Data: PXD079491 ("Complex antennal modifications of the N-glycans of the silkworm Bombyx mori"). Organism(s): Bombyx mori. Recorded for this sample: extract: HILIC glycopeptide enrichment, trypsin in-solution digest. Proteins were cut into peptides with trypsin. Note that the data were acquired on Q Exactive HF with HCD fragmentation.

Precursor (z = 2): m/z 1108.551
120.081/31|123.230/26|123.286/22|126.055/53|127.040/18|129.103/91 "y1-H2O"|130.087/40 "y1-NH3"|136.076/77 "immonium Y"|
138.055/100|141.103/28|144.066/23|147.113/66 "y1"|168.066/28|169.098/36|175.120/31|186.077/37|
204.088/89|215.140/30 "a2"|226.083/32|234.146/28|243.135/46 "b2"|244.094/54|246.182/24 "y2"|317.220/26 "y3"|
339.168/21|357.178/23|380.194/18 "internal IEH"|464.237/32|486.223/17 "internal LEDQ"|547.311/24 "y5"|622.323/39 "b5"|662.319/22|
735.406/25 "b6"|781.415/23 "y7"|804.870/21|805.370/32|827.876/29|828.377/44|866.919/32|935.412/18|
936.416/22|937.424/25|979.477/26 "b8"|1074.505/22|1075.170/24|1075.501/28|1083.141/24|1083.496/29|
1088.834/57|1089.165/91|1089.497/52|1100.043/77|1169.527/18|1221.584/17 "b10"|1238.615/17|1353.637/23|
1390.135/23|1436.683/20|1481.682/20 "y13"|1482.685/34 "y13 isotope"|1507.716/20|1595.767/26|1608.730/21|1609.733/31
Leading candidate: ELIEHLEDQNVDAYTEAVK (98%)
Intensity explained: 29%
Bonds covered: 10 of 18
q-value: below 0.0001
Protein's organism: Bombyx mori
Neutral mass: 2215.087 Da